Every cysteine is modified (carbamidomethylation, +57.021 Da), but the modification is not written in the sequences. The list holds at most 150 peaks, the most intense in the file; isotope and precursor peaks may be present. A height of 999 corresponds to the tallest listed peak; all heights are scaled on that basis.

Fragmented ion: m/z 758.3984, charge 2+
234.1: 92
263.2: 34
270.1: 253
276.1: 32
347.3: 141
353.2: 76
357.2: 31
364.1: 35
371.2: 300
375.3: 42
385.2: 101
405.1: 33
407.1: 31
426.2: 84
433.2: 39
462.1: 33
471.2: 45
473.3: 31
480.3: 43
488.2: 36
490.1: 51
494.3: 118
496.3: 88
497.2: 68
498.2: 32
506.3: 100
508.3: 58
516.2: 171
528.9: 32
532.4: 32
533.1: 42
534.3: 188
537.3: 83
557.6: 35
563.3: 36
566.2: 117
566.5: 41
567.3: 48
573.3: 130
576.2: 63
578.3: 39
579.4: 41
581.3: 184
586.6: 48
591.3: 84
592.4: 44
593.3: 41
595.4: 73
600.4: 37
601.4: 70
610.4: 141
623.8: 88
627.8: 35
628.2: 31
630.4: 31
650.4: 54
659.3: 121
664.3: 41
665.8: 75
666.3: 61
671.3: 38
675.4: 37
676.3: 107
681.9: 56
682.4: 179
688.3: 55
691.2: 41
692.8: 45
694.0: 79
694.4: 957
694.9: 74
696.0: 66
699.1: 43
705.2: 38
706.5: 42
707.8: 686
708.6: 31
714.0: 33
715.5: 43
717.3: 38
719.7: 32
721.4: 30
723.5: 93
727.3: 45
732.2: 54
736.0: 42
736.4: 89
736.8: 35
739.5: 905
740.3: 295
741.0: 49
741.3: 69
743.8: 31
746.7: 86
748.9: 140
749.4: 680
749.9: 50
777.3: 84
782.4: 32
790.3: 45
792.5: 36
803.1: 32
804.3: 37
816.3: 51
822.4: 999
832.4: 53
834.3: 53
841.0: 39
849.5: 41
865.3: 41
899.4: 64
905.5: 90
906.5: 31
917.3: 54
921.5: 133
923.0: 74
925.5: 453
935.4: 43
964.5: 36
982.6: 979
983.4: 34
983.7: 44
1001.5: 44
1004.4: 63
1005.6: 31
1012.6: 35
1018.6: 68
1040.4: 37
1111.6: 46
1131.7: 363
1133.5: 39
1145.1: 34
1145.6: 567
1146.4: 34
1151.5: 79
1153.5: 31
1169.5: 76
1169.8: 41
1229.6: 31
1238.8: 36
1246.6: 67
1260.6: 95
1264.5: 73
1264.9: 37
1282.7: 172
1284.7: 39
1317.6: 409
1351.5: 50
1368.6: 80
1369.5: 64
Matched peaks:
822.4 → y7
921.5 → y8 +V
1131.7 → y10 +PL
1246.6 → y11 +D
623.8 → y11^2+
1317.6 → y12 +A
659.3 → y12^2+
270.1 → b3 +VVA
385.2 → b4 +D
595.4 → b6 +PL
1153.5 → b11
1284.7 → b12 +M
433.2 → y4-NH3
676.3 → y6-H2O
1229.6 → y11-NH3
357.2 → a4
694.4 → b7 or y6
749.4 → prec-H2O^2+
Assignment: VVADPLVQPFSMGR
Conf.: good
PTMs: none | Mass error: -6.1 ppm | Bond coverage: 7 of 13 | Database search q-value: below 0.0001 | From protein: Phospholipid/glycerol acyltransferase domain-containing protein (AB1Y20_001683, A0AB34KBW4) | Position in protein: 242-255 | Species: Prymnesium parvum

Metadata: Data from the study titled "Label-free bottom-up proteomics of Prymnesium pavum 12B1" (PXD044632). Sampled organism(s): Prymnesium parvum. Sample details: strain: 12B1; material: lyophilized cell pellet; extract: tryptic peptides (urea/SDS lysate). Protease: trypsin. Tandem mass spectra were obtained on Orbitrap Fusion by means of CID fragmentation. Expect fragment mass errors of up to 0.5 m/z.